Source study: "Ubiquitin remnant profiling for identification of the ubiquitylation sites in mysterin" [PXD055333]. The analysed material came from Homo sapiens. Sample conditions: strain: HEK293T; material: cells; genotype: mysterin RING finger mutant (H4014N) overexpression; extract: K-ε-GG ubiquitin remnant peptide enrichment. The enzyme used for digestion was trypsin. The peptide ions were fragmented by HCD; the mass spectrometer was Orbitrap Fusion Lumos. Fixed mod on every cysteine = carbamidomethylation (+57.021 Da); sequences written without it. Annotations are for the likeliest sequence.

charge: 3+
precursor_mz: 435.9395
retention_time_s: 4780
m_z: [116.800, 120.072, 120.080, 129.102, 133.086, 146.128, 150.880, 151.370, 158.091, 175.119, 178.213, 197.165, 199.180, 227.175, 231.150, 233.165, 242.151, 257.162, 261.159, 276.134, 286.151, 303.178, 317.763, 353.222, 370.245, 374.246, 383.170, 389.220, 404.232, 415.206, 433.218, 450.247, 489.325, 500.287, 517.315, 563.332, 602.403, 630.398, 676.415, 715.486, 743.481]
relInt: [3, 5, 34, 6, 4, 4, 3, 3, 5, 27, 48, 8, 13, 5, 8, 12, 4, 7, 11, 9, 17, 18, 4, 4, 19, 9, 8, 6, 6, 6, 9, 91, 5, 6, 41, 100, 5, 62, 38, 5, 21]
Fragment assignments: y1 (175.119), y2 (303.178), y3 (450.247), y4 (563.332), y5 (676.415), b2 (257.162), b3 (370.245), b4 (517.315), b5 (630.398), b6 (743.481), y1-NH3 (158.091), y2-NH3 (286.151), y3-NH3 (433.218), b2-H2O^2 (120.080), b3-NH3 (353.222), b4-NH3 (500.287), a5 (602.403), a6 (715.486), internal-IL-CO (199.180), internal-IL (227.175), internal-IF-CO (233.165), internal-QI (242.151), internal-IF (261.159), internal-FQ (276.134), internal-IFI (374.246), internal-QIF (389.220)
Sequence: KQIFILLFQR
Estimated probability: 99%
Next best: none in contention
PTMs: none | Chemical formula: C64H104N16O13 | Mass error: -0.2 ppm | Intensity explained: 83% | Bonds covered: 8 of 9 | Protein's organism: Homo sapiens | Precursor neutral mass: 1304.797 Da